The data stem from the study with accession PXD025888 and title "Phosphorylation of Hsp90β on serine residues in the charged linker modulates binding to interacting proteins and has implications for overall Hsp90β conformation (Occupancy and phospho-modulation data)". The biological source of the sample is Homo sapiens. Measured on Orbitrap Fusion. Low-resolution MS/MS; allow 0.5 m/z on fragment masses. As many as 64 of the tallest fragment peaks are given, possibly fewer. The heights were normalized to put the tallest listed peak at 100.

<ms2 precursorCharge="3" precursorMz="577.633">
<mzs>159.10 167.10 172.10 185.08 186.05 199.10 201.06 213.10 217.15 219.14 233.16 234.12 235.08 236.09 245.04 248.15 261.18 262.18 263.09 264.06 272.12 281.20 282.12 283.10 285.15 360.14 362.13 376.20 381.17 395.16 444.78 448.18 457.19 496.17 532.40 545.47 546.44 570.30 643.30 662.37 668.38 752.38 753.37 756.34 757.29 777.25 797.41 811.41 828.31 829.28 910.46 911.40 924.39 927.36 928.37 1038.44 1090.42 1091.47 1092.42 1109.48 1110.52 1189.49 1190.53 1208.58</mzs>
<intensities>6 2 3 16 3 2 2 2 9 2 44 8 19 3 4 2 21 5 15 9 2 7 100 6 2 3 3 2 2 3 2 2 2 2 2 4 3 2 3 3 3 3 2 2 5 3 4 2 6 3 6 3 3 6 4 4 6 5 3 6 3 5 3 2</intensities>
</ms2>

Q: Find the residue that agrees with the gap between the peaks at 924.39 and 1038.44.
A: The two peaks differ by 114.05; this matches asparagine (N), residue mass 114.04.

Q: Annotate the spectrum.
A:
- y1, 185.08
- y2, 282.12
- y3²⁺, 199.10
- y5, 662.37
- y6, 777.25
- y7, 924.39
- y8, 1038.44
- y9, 1109.48
- y10, 1208.58
- b2, 261.18
- b3, 360.14
- y1-H2O, 167.10
- a2, 233.16
- y9 isotope, 1110.52

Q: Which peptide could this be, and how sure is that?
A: {"FLVYVANFDEK(+8.01)DPR(+10.01)": "very high"}

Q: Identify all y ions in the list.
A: y1, y2, y3, y5, y6, y7, y8, y9 and y10.